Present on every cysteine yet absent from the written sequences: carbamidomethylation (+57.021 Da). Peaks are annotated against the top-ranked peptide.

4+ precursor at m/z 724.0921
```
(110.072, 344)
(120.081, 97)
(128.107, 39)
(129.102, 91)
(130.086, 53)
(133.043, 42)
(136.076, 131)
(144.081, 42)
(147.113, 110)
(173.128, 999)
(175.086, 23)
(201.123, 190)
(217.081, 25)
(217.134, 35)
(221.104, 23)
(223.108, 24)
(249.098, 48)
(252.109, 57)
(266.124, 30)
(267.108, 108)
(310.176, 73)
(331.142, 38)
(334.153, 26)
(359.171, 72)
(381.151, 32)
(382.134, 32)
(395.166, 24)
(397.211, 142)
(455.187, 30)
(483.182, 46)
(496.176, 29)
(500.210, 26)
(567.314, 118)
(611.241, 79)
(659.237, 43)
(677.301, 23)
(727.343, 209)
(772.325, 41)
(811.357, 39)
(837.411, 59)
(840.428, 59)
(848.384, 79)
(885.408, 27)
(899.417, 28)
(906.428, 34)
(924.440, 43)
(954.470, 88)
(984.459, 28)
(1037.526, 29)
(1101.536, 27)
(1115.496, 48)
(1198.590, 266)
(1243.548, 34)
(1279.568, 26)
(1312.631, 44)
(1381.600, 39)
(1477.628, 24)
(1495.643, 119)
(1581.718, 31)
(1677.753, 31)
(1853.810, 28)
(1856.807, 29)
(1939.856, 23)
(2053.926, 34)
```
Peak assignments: 110.072 H immonium | 120.081 F immonium | 129.102 y1-H2O | 130.086 y1-NH3 | 133.043 C(cam) immonium | 136.076 Y immonium | 147.113 y1 | 173.128 a2 | 201.123 b2 | 217.081 internal TD | 249.098 internal EH-H2O | 252.109 internal HN | 266.124 internal HQ | 267.108 internal EH | 310.176 y2 | 331.142 internal ICG | 359.171 internal NPF | 381.151 internal EHN | 382.134 internal DEH | 395.166 internal EHQ | 397.211 y3 | 483.182 internal TDEH | 496.176 internal DEHN | 567.314 y5 | 727.343 y6 | 811.357 b7 | 840.428 y7 | 848.384 b14++ | 906.428 b8-H2O | 924.440 b8 | 954.470 y8 | 1037.526 b9 | 1101.536 y9 | 1198.590 y10 | 1312.631 y11 | 1581.718 b13 | 1677.753 b14-H2O | 2053.926 b17
Top candidate: SLTDEHQLLYDEHNPFNICGISYK - very high
Modifications: only the fixed ones
Elemental formula: C128H189N33O42S
Intensity explained: 80%
Bonds covered: 14 of 23
Order not fixed by the main ion series: S1-L2, T3-Q7, Y10-H13, G20-I21

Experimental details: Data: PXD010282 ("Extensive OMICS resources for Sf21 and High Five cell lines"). The study's record names Spodoptera frugiperda and Trichoplusia ni. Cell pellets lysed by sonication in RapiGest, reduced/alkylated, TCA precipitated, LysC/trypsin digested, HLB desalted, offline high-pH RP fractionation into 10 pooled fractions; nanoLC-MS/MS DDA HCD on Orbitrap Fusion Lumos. Sample conditions: strain: Sf21; material: cells; extract: tryptic peptides, high pH reversed-phase prefractionated; method: MaxQuant Andromeda peak list, HCD FTMS. Protease: trypsin. Fragment m/z values are singly charged equivalents where a charge could be assigned, and as recorded otherwise.